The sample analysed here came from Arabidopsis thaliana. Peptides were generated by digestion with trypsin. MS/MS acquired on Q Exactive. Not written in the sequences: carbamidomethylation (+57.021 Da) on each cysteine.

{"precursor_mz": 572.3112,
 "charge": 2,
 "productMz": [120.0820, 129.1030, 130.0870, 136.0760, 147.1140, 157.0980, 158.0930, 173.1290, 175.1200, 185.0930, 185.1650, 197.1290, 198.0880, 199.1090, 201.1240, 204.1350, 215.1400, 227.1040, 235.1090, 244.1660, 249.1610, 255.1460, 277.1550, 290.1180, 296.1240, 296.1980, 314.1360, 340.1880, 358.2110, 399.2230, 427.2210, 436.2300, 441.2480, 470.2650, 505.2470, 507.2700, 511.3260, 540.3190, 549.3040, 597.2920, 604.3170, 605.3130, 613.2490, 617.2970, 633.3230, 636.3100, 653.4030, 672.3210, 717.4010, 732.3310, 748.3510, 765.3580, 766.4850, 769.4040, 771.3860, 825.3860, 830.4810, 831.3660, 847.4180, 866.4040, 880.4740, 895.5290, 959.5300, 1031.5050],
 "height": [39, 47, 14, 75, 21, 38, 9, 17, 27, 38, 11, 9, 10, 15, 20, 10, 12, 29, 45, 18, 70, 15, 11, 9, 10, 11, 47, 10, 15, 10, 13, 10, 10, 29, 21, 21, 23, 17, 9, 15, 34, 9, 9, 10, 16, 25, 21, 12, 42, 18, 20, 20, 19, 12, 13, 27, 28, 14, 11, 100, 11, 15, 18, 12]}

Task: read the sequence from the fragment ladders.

The precursor's neutral mass is 1142.608 Da, given m/z 572.3112 and charge 2+.

The y ladder begins at 19.018 (water plus a proton) and is read from the C-terminus:
y1 147.1140: +128.0962 = K
y2 244.1660: +97.0520 = P
y3 358.2110: +114.0450 = N
y4 505.2470: +147.0360 = M(+15.99)
y5 604.3170: +99.0700 = V
y6 717.4010: +113.0840 = L/I
y7 830.4810: +113.0800 = L/I
y8 959.5300: +129.0490 = E
Gap from the last y ion to MH+: 184.09 = possibly P + S (order not shown)

The b series is read from the N-terminus and starts from a proton (1.007):
b2 185.0930: +184.0857 = possibly P + S (order not shown)
b3 314.1360: +129.0430 = E
b4 427.2210: +113.0850 = L/I

Sequence with mass gaps: {184.0857}ELLVM(ox)NPK. Each L may be isoleucine.

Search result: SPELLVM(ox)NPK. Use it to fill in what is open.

- SP: calculated 184.085, observed 184.0857
Whole peptide: calculated 1142.601 Da, measured 1142.608.

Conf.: 0.99
Fragment annotation: 147.1140 y1+; 244.1660 y2+; 358.2110 y3+; 505.2470 y4+; 604.3170 y5+; 717.4010 y6+; 830.4810 y7+; 959.5300 y8+; 185.0930 b2+; 314.1360 b3+; 427.2210 b4+; 129.1030 y1-H2O+; 130.0870 y1-NH3+; 441.2480 y4-CH4SO+; 540.3190 y5-CH4SO+; 653.4030 y6-CH4SO+; 766.4850 y7-CH4SO+; 895.5290 y8-CH4SO+; 296.1240 b3-H2O+; 157.0980 a2+; 399.2230 a4+; 340.1880 internal PEL